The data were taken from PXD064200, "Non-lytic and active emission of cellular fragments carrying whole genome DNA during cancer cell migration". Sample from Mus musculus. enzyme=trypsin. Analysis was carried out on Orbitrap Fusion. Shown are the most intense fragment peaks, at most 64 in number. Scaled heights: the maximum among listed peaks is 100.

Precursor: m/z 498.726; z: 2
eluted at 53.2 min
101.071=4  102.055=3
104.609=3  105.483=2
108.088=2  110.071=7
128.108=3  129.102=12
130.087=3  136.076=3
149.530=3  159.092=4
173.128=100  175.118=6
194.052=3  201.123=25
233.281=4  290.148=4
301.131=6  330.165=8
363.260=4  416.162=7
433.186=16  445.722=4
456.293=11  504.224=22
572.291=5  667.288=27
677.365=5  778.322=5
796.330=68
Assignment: TVEYAPC(+58.01)R
P(correct): 0.99
Molecular formula: C42H65N11O15S; Theoretical neutral mass: 995.4382 Da; Taxon: Mus musculus; Residues the ladder does not order: T1-V2, P6-C7
Fragment assignments: y1 175.118; y3 433.186; y4 504.224; y5 667.288; y6 796.330; b2 201.123; b3 330.165; y3-NH3 416.162; y6-H2O 778.322; a2 173.128; imm. E 102.055; imm. Y 136.076